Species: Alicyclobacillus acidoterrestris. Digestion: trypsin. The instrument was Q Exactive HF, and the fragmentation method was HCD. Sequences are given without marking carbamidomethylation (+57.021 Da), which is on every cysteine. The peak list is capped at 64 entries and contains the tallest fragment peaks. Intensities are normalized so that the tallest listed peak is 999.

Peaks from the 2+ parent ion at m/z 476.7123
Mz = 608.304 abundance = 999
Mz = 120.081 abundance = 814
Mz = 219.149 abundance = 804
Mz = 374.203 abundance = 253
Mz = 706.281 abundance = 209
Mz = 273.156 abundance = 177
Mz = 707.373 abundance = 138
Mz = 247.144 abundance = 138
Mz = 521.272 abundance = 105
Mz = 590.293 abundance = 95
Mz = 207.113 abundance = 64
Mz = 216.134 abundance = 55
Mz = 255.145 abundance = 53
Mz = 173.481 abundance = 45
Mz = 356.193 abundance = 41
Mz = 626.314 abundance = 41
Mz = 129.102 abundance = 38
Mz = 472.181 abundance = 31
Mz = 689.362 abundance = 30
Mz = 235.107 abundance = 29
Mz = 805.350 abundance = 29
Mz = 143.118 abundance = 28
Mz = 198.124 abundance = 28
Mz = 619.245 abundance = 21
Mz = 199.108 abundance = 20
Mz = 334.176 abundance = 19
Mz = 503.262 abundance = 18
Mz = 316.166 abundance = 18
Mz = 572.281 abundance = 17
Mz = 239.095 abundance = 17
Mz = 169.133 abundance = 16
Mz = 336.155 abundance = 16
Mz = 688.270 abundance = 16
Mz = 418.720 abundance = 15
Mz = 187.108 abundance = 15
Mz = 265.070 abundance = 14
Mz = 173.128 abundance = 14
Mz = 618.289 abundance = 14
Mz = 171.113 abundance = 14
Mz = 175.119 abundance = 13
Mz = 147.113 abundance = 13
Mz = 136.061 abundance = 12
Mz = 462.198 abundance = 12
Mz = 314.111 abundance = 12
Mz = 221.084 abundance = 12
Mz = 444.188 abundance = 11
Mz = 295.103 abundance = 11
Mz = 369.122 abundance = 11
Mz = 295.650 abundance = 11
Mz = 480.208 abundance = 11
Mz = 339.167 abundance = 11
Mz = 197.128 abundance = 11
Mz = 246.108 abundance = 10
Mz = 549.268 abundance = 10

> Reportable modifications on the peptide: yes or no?
Yes, it is modified: phosphorylation on S7.

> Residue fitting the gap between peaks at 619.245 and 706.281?
A residue mass of 87.032, that of serine (S), matches the observed gap of 87.036.

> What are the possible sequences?
- FVSFTGS(ph)K	0.99

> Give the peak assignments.
120.081: imm F | 129.102: y_1-H2O | 147.113: y_1 | 187.108: internal-VS | 207.113: internal-SF-CO | 216.134: y_2-H3PO4 | 219.149: a_2 | 235.107: internal-SF | 247.144: b_2 | 273.156: y_3-H3PO4 | 314.111: y_2 | 316.166: b_3-H2O | 334.176: b_3 | 336.155: internal-SFT | 374.203: y_4-H3PO4 | 472.181: y_4 | 521.272: y_5-H3PO4 | 608.304: y_6-H3PO4 | 619.245: y_5 | 688.270: y_6-H2O | 706.281: y_6 | 707.373: y_7-H3PO4 | 805.350: y_7

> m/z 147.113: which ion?
At m/z 147.113: y_1, corresponding to the last residue (K), charge 1+.

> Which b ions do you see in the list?
b2 and b3.